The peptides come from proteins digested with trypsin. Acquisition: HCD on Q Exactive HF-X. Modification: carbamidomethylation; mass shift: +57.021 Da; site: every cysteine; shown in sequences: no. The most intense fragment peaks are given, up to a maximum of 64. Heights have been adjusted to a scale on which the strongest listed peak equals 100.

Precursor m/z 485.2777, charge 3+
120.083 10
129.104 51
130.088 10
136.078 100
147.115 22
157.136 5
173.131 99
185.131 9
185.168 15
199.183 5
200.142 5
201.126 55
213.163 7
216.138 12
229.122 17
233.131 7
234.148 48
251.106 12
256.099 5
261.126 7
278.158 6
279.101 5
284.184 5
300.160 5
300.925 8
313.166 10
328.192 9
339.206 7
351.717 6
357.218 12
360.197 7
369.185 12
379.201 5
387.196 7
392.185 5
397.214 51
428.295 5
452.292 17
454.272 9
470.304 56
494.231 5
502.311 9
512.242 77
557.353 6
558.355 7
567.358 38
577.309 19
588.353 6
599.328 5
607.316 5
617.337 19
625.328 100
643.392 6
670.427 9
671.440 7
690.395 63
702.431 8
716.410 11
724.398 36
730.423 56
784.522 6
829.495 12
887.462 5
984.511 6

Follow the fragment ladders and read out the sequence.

Precursor at m/z 485.2777 and 3+, hence neutral mass 1452.811 Da.

y ladder, starting at 19.018 for water plus a proton, read from the C-terminus:
y1 147.115: +128.097 = K
y2 234.148: +87.033 = S
y3 397.214: +163.066 = Y
y4 512.242: +115.028 = D
y5 625.328: +113.086 = L/I
y6 724.398: +99.070 = V
y7 887.462: +163.064 = Y
y8 984.511: +97.049 = P
From the last y ion to the whole peptide (MH+): 469.31 = an unread stretch

b series from the N-terminal end, starting value H+ (1.007):
b2 229.122: +228.115 = perhaps D + L/I, or E + V (order unknown)
b3 357.218: +128.096 = K
b4 470.304: +113.086 = L/I
b5 567.358: +97.054 = P
b6 730.423: +163.065 = Y
b7 829.495: +99.072 = V

These singly charged ions give only part of the sequence: [228.115]KLPYVLDYSK. Leu and Ile weigh the same, so both are written L.

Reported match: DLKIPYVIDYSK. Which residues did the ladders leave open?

The gap of 228.115 is DL, calculated 228.111.
The peptide's calculated mass is 1452.786 Da.

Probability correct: 0.99
Interpreted peaks: y1 at 147.115, y2 at 234.148, y3 at 397.214, y4 at 512.242, y5 at 625.328, y5(2+) at 313.166, y6 at 724.398, y7 at 887.462, y8 at 984.511, b2 at 229.122, b3 at 357.218, b4 at 470.304, b5 at 567.358, b5(2+) at 284.184, b6 at 730.423, b7 at 829.495, y1-18 at 129.104, y1-17 at 130.088, y2-18 at 216.138, y3-18 at 379.201, y4-18 at 494.231, y5-18 at 607.316, b3-18 at 339.206, b4-18 at 452.292, a2 at 201.126, a6 at 702.431, internal-VI-28 at 185.168, internal-VI at 213.163, internal-PY-28 at 233.131, internal-YS at 251.106, internal-PY at 261.126, internal-DY at 279.101, internal-VID at 328.192, internal-PYV at 360.197, internal-IDY at 392.185, internal-KIPY at 502.311, immonium Y at 136.078